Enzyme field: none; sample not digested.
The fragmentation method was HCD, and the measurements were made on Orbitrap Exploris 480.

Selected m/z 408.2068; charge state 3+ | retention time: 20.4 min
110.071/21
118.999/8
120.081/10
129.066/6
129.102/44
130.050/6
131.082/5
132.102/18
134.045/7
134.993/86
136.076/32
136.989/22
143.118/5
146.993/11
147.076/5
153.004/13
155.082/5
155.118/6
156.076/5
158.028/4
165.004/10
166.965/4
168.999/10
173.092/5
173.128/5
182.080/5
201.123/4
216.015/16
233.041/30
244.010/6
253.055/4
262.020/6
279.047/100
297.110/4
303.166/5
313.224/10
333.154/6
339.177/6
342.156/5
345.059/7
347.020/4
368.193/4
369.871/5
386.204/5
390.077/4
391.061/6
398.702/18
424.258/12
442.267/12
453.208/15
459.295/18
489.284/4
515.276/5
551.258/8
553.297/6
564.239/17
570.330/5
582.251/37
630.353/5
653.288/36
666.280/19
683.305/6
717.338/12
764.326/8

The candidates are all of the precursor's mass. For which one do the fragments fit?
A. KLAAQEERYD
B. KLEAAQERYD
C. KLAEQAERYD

C, peptide KLAEQAERYD.

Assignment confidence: very strong
Ions assigned: 134.05: y1+; 136.08: Y immonium; 297.11: y2+; 313.22: b3+; 424.26: b4-H2O+; 442.27: b4+; 453.21: y3+; 553.30: b5-NH3+; 564.24: y4-H2O+; 570.33: b5+; 582.25: y4+; 653.29: y5+; 764.33: y6-NH3+